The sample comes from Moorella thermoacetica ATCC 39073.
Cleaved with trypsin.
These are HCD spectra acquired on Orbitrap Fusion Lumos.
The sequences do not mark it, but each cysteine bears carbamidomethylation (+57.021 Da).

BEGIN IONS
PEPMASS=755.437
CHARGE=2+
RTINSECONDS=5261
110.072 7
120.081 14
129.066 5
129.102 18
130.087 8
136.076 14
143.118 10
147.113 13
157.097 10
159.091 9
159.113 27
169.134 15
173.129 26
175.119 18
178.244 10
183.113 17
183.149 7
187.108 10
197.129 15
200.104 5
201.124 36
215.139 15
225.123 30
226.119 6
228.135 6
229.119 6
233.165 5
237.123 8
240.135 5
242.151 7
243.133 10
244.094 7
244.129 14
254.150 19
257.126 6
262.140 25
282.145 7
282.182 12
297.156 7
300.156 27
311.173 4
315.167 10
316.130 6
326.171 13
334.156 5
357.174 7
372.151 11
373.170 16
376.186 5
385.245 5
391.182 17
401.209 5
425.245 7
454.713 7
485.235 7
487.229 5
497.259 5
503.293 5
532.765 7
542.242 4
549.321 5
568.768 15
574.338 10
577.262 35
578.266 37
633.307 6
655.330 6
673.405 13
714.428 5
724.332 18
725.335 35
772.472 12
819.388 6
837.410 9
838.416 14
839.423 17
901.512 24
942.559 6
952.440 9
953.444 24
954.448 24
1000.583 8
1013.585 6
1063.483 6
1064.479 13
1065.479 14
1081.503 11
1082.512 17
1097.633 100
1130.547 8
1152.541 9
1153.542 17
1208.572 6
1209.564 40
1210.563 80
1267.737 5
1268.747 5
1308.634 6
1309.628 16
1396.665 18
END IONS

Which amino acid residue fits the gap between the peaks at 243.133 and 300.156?
Observed 57.023, residue mass 57.021, matched to glycine (G).

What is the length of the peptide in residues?
Residue count: 15.

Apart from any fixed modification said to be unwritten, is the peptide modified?
No, there is none to report.

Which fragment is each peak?
y1 175.12; a2 215.14; b2-H2O 225.12; int GGI 228.14; b2 243.13; b3-H2O 282.15; b3 300.16; int PVE 326.17; y5 503.29; y11^2 549.32; y6 574.34; y7 673.41; y8 772.47; y9 901.51; y10 1000.58; y11 1097.63; y13 1267.74; y13 isotope 1268.75

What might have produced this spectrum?
ELGLPVEVVATGGIR
Assignment confidence: 0.99

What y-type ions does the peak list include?
y1, y5, y6, y7, y8, y9, y10, y11 and y13.

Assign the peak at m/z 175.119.
m/z 175.119 is labelled y1, which refers to the last residue (R), charge 1+.

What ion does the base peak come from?
What appears at m/z 1097.633 is y11, namely the last 11 residues (PVEVVATGGIR), charge 1+.

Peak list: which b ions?
b2 and b3.